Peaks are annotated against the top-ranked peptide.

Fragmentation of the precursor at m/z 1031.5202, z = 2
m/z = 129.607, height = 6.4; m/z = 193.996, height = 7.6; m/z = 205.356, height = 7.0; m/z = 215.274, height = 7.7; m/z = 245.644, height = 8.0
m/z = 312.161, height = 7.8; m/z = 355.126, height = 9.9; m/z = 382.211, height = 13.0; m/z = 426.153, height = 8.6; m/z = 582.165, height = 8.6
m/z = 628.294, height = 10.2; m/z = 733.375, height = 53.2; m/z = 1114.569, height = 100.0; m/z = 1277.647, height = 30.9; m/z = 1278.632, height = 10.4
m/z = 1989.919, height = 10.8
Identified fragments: 733.375 (y7) | 1114.569 (y11) | 1277.647 (y12) | 312.161 (b3-H2O) | 382.211 (int PGVQ)
Candidate sequences:
  SIEENVIYPGVQPTTAESK	0.60
Observed mass: 2061.026 Da

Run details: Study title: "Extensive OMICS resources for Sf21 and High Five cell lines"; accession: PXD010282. The study's record names Spodoptera frugiperda and Trichoplusia ni. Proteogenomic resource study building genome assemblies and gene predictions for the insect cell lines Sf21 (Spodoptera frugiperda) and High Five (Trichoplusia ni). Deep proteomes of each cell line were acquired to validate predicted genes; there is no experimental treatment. The sample: strain: High Five; material: cells; extract: tryptic peptides, high pH reversed-phase prefractionated; method: MaxQuant Andromeda peak list, HCD FTMS. Proteins were proteolysed with trypsin. Processing: isotope clusters collapsed and converted to charge 1; other peaks left as measured.